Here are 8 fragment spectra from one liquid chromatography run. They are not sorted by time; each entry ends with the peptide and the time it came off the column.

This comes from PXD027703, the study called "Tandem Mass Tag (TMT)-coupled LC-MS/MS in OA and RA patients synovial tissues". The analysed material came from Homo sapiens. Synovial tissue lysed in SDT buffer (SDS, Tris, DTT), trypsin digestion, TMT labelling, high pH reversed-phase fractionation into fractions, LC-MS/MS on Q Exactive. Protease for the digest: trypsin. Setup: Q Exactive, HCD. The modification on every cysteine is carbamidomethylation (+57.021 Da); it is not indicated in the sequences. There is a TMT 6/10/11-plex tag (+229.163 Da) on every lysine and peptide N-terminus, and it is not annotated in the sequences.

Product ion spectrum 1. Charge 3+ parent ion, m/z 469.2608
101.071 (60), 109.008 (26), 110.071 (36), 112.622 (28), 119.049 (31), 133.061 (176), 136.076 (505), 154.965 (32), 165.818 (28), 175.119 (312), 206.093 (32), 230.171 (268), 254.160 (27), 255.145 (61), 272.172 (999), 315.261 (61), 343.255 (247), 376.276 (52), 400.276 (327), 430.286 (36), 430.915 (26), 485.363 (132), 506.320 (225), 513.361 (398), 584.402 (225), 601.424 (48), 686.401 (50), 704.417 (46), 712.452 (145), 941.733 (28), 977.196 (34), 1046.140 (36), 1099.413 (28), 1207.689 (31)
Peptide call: IGLAQYSGDPR
Estimated probability: 99%
Lower-ranked matches: -
Ions assigned:
m/z 101.071: imm. Q
m/z 136.076: imm. Y
m/z 175.119: y1
m/z 230.171: intact tag
m/z 254.160: y2-H2O
m/z 255.145: y2-NH3
m/z 272.172: y2
m/z 315.261: a1
m/z 343.255: b1
m/z 400.276: b2
m/z 485.363: a3
m/z 513.361: b3
m/z 584.402: b4
m/z 712.452: b5
RT (min): 27.6

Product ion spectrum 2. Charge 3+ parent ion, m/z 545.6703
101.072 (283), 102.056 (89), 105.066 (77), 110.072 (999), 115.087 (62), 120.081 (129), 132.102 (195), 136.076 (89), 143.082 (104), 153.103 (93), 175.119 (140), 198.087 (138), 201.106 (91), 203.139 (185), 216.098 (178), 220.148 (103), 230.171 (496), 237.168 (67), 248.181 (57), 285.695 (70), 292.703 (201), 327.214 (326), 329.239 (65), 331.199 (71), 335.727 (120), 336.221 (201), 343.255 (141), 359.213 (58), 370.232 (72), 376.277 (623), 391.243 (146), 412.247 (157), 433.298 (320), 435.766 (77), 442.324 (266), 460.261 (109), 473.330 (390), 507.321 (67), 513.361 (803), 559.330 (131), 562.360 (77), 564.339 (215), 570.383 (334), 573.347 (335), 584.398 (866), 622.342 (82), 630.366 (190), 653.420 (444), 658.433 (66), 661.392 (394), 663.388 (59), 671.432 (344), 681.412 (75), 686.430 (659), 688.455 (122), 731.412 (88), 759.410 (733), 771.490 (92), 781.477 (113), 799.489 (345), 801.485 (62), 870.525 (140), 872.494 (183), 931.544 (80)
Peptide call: ETLLHLEPPK
Estimated probability: 99%
Lower-ranked matches: -
Ions assigned:
m/z 102.056: imm. E
m/z 110.072: imm. H
m/z 230.171: intact tag
m/z 237.168: y2^2
m/z 285.695: y3^2
m/z 359.213: b1
m/z 376.277: y1
m/z 412.247: b5^2
m/z 460.261: b2
m/z 473.330: y2
m/z 570.383: y3
m/z 573.347: b3
m/z 630.366: b9^2
m/z 658.433: a4
m/z 681.412: y4-H2O
m/z 686.430: b4
RT (min): 34.2

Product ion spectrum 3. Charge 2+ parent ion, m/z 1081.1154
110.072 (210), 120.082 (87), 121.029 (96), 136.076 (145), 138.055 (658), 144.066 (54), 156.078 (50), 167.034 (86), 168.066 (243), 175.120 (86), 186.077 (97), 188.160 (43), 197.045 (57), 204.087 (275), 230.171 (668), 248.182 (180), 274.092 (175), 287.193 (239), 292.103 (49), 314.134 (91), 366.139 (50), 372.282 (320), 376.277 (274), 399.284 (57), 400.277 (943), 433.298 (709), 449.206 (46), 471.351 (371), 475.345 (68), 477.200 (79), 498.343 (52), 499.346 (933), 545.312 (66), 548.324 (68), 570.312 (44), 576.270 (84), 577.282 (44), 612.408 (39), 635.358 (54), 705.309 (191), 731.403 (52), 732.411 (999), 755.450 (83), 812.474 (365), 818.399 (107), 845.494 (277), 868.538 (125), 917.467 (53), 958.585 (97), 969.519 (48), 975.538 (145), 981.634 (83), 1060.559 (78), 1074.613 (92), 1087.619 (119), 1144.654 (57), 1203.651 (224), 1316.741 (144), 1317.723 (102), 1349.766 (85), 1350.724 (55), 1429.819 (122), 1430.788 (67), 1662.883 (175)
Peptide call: GLVPTDYVEILPSDGK
Estimated probability: 99%
Lower-ranked matches: -
Ions assigned:
m/z 136.076: imm. Y
m/z 230.171: intact tag
m/z 287.193: b1
m/z 314.134: int PTD
m/z 372.282: a2
m/z 376.277: y1
m/z 400.277: b2
m/z 433.298: y2
m/z 471.351: a3
m/z 477.200: int PTDY
m/z 499.346: b3
m/z 548.324: y3
m/z 576.270: int PTDYV
m/z 635.358: y4
m/z 705.309: int PTDYVE
m/z 732.411: y5
m/z 812.474: b6
m/z 845.494: y6
m/z 958.585: y7
m/z 975.538: b7
m/z 1074.613: b8
m/z 1087.619: y8
m/z 1203.651: b9
m/z 1316.741: b10
m/z 1349.766: y10
m/z 1429.819: b11
m/z 1662.883: y13
RT (min): 46.4

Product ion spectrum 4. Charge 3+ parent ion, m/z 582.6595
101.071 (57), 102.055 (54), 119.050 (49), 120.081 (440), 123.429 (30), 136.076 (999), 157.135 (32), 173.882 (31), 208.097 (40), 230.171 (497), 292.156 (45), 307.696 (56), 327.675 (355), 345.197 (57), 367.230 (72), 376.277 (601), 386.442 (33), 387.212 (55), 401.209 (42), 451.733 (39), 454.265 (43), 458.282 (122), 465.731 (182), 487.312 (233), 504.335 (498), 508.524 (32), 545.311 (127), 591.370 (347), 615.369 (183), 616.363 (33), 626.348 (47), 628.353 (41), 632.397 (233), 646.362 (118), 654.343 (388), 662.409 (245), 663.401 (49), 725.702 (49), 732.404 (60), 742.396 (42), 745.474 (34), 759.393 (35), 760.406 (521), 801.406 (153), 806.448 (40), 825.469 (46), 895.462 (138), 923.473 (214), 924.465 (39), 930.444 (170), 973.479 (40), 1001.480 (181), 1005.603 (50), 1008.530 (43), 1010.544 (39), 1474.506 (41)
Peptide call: HSEAFEALQQK
Estimated probability: 99%
Lower-ranked matches: -
Ions assigned:
m/z 101.071: imm. Q
m/z 102.055: imm. E
m/z 120.081: imm. F
m/z 230.171: intact tag
m/z 292.156: b3^2
m/z 327.675: b4^2
m/z 367.230: b1
m/z 376.277: y1
m/z 401.209: b5^2
m/z 454.265: b2
m/z 465.731: b6^2
m/z 487.312: y2-NH3
m/z 504.335: y2
m/z 615.369: y3-NH3
m/z 626.348: a4
m/z 632.397: y3
m/z 654.343: b4
m/z 745.474: y4
m/z 801.406: b5
Probably mixed in: DISTNYYASQK, 3+, precursor 583.31. Ions: b2 458.282, b3 545.311, y3 591.370, b4 646.362, y4 662.409, b5 760.406, y5 825.469, b6 923.473
RT (min): 26.1

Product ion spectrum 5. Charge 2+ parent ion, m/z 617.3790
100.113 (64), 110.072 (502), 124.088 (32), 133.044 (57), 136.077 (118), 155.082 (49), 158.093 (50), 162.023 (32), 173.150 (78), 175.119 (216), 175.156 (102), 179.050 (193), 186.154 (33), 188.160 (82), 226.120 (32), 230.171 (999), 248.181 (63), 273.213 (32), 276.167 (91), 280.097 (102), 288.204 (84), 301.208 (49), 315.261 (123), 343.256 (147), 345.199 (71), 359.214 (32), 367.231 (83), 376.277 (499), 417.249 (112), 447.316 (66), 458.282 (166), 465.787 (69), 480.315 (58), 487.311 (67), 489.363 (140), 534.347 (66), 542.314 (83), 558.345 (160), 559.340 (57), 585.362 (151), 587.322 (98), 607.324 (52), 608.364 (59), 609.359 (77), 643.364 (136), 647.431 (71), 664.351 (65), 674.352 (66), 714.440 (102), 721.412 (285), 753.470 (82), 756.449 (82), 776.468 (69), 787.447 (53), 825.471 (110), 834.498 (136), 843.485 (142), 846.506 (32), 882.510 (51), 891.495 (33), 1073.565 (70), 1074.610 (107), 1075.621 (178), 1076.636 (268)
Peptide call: LDELSAK
Estimated probability: 99%
Lower-ranked matches: -
Ions assigned:
m/z 230.171: intact tag
m/z 315.261: a1
m/z 343.256: b1
m/z 376.277: y1
m/z 447.316: y2
m/z 458.282: b2
m/z 534.347: y3
m/z 559.340: a3
m/z 587.322: b3
m/z 608.364: prec-H2O^2
m/z 647.431: y4
m/z 776.468: y5
m/z 787.447: b5
m/z 891.495: y6
RT (min): 30.1

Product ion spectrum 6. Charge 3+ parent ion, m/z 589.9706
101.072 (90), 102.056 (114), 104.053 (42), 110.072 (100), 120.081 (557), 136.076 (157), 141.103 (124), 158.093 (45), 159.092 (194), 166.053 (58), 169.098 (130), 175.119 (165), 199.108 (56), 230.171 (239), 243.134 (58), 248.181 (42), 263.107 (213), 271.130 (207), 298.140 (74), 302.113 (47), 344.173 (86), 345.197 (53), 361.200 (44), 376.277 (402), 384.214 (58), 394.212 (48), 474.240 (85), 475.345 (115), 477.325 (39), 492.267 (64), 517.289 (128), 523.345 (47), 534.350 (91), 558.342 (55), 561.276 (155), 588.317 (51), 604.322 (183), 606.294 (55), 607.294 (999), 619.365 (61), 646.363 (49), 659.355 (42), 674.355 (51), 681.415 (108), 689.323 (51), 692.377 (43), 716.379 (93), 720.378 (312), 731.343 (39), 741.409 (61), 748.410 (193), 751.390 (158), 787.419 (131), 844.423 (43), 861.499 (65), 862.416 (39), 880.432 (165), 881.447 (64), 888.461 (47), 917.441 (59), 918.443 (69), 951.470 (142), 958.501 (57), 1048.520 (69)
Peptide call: DFDIPAEFSGVWR
Estimated probability: 99%
Lower-ranked matches: -
Ions assigned:
m/z 102.056: imm. E
m/z 120.081: imm. F
m/z 141.103: int PA-CO
m/z 158.093: y1-NH3
m/z 159.092: imm. W
m/z 169.098: int PA
m/z 175.119: y1
m/z 230.171: intact tag
m/z 298.140: int PAE
m/z 344.173: y2-NH3
m/z 345.197: b1
m/z 361.200: y2
m/z 492.267: b2
m/z 517.289: y4
m/z 604.322: y5
m/z 607.294: b3
m/z 720.378: b4
m/z 751.390: y6
m/z 862.416: y7-H2O
m/z 880.432: y7
m/z 888.461: b6
m/z 951.470: y8
m/z 1048.520: y9
RT (min): 53.5

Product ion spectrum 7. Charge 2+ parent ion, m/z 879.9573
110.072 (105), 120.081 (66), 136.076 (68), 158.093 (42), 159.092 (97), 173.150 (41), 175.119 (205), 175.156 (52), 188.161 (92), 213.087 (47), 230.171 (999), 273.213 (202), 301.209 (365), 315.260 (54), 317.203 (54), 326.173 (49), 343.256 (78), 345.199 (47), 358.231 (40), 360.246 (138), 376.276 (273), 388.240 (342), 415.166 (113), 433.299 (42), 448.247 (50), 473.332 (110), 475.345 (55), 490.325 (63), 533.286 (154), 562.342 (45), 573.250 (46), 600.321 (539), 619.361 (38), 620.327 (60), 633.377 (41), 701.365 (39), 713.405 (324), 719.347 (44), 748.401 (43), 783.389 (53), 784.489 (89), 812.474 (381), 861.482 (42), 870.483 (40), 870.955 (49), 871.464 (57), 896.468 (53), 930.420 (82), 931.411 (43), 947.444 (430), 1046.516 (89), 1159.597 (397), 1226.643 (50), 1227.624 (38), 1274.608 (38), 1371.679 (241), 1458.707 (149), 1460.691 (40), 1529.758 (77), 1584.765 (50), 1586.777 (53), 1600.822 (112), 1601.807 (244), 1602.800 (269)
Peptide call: ASPDLVPMGEWTAR
Estimated probability: 99%
Lower-ranked matches: -
Ions assigned:
m/z 158.093: y1-NH3
m/z 159.092: imm. W
m/z 175.119: y1
m/z 213.087: int PD
m/z 230.171: intact tag
m/z 273.213: a1
m/z 301.209: b1
m/z 326.173: int PDL
m/z 360.246: a2
m/z 388.240: b2
m/z 415.166: int PMGE
m/z 533.286: y4
m/z 600.321: b4
m/z 713.405: b5
m/z 719.347: y6
m/z 812.474: b6
m/z 870.955: prec-H2O^2
m/z 871.464: prec-H2O^2 isotope
m/z 930.420: y8-NH3
m/z 947.444: y8
m/z 1046.516: y9
m/z 1159.597: y10
m/z 1226.643: b10
m/z 1371.679: y12
m/z 1458.707: y13
RT (min): 39.5

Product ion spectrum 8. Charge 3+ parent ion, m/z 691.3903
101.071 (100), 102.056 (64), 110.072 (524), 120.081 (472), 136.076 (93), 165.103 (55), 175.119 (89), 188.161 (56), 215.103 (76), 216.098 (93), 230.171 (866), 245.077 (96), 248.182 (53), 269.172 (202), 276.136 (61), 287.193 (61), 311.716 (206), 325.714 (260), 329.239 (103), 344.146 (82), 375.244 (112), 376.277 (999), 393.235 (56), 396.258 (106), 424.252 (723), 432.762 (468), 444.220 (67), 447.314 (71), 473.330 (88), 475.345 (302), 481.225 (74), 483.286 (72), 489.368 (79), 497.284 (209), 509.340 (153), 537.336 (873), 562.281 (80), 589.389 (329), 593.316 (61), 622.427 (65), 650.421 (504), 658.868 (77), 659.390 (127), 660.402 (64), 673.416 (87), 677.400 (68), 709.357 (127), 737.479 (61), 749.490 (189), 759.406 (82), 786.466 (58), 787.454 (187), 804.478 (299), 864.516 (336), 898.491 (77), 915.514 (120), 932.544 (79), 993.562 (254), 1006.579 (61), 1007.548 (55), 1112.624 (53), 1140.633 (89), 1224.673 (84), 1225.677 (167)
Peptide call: GHIIVDEFQNTNVK
Estimated probability: 99%
Lower-ranked matches: -
Ions assigned:
m/z 101.071: imm. Q
m/z 102.056: imm. E
m/z 110.072: imm. H
m/z 120.081: imm. F
m/z 215.103: int VD
m/z 216.098: int NT
m/z 230.171: intact tag
m/z 245.077: int DE
m/z 269.172: b3^2
m/z 276.136: int FQ
m/z 287.193: b1
m/z 325.714: b4^2
m/z 344.146: int VDE
m/z 375.244: b5^2
m/z 376.277: y1
m/z 396.258: a2
m/z 424.252: b2
m/z 432.762: b6^2
m/z 475.345: y2
m/z 497.284: b7^2
m/z 509.340: a3
m/z 537.336: b3
m/z 589.389: y3
m/z 622.427: a4
m/z 650.421: b4
m/z 673.416: y4-NH3
m/z 749.490: b5
m/z 786.466: y5-H2O
m/z 787.454: y5-NH3
m/z 804.478: y5
m/z 864.516: b6
m/z 915.514: y6-NH3
m/z 932.544: y6
m/z 993.562: b7
m/z 1140.633: b8
RT (min): 31.8